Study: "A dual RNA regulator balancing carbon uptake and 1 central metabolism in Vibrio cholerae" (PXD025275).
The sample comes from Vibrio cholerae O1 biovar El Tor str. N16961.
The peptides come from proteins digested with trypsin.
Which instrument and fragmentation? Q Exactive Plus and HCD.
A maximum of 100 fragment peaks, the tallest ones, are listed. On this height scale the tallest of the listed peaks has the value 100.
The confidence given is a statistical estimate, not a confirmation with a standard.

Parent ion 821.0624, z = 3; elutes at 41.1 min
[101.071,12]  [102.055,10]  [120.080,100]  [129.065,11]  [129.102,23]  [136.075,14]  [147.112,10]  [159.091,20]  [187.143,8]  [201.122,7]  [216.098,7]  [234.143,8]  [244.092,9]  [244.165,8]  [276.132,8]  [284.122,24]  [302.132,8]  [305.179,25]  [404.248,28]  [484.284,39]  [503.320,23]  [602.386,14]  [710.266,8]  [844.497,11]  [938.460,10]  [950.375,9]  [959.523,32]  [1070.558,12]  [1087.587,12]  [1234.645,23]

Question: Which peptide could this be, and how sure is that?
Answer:
- FDDQGFSSTEIFQDELVVVASK - firm

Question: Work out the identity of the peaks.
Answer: 147.11 [y1 +K], 234.14 [y2 +S], 305.18 [y3 +A], 404.25 [y4 +V], 503.32 [y5 +V], 602.39 [y6 +V], 844.50 [y8 +EL], 959.52 [y9 +D], 1087.59 [y10 +Q], 1234.65 [y11 +F], 710.27 [b6], 129.10 [y1-H2O], 1070.56 [y10-NH3], 216.10 [int. DQ-CO], 244.09 [int. DQ], 276.13 [int. FQ], 101.07 [imm(Q)], 102.06 [imm(E)], 120.08 [imm(F)]

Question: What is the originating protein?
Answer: Transcriptional regulator, LysR family (VC_2485, Q9KP88), residues 174 to 195.

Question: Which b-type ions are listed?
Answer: b6.

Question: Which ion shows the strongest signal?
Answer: m/z 120.080 is imm(F): the immonium ion of phenylalanine.

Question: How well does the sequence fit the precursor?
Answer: m/z calculated: 821.0638. Resulting error: -1.7 ppm.